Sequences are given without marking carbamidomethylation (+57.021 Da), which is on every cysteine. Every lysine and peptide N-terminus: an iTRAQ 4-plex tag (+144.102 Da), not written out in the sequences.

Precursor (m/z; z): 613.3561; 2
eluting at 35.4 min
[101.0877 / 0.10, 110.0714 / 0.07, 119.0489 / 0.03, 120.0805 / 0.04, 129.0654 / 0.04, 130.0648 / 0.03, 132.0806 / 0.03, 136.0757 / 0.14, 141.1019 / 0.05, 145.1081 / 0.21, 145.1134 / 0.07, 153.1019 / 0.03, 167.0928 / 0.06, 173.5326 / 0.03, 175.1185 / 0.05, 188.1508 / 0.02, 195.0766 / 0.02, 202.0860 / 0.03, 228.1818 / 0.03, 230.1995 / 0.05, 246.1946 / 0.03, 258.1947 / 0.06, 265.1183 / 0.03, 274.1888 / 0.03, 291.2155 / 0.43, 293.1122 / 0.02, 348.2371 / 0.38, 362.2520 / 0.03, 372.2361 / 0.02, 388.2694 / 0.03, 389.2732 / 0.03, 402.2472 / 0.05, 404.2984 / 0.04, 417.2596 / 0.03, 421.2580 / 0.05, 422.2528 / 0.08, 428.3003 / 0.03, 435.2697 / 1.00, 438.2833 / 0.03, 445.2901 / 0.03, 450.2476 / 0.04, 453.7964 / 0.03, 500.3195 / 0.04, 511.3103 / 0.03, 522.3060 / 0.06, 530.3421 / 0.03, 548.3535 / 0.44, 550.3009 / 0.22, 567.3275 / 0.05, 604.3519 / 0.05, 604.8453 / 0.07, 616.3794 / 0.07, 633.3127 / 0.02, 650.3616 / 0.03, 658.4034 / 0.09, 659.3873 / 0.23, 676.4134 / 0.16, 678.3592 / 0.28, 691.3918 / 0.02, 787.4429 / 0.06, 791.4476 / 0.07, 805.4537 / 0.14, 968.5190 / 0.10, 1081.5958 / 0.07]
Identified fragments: y1 +K at 291.2155, y2 +G at 348.2371, y3 +S at 435.2697, y4 +L at 548.3535, y5 +Q at 676.4134, y6 +E at 805.4537, y7 +Y at 968.5190, b1 +L at 258.1947, b2 +Y at 421.2580, b3 +E at 550.3009, b4 +Q at 678.3592, b5 +L at 791.4476, y1-NH3 at 274.1888, y3-H2O at 417.2596, y4-H2O at 530.3421, y5-H2O at 658.4034, y5-NH3 at 659.3873, y6-H2O at 787.4429, a1 at 230.1995, a3 at 522.3060, a4 at 650.3616, precursor-H2O++ at 604.3519, precursor-NH3++ at 604.8453, internal-YE-CO at 265.1183, internal-YE at 293.1122, imm(Y) at 136.0757, tag ion at 145.1081
Match: LYEQLSGK
Estimated probability: 99%
Not ruled out: none
Modified residues: only the fixed ones
Molecular formula: C50[13C]6H92N12[15N]2O16
Calculated monoisotopic mass: 1224.6958 Da
Precursor mass error: +1.5 ppm
Matched intensity: 74%
Cleavages seen: 7 of 7
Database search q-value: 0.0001
Protein: Phosphatidylethanolamine-binding protein 1 (PEBP1, P30086)
Location: 180-187
Stretches of unproven order: none

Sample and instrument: Taxon: Homo sapiens. Sample conditions: material: brain vessel tissue; groups in itraq mix: control and three intracranial aneurysm subgroups (pooled). Proteins were cut into peptides with trypsin. Measured on LTQ Orbitrap (HCD).